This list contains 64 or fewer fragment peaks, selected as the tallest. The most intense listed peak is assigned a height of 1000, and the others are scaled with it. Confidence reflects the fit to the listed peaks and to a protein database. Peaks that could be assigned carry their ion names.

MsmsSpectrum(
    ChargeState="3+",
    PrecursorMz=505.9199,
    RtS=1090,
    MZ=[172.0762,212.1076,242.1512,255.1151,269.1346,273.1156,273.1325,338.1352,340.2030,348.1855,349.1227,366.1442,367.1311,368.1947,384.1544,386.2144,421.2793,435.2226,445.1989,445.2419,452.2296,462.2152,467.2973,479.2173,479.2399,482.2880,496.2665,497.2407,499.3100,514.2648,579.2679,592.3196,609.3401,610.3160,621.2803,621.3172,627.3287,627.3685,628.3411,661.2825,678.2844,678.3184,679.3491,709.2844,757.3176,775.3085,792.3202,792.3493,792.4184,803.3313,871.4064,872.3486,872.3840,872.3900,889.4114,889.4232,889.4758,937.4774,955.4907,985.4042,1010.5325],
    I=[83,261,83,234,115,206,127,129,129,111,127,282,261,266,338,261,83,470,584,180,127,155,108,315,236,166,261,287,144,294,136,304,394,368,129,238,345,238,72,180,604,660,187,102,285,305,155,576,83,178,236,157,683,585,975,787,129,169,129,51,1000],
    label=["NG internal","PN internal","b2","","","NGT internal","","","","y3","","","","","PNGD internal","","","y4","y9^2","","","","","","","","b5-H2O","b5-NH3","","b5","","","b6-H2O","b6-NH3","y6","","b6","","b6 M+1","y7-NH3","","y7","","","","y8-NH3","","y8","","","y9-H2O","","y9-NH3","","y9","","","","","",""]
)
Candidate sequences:
1. LQNGTLPNGDASNSK | 0.99
Formula: C61H102N20O25; Precursor mass error: +3.5 ppm; Cleavages seen: 8 of 14; Order not shown by the fragments: L1-Q2, N3-T5, D10-A11, N13-K15

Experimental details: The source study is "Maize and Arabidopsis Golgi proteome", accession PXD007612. Organisms in this study: Arabidopsis thaliana and Zea mays. The protease here was trypsin. Spectrometer: TripleTOF 5600.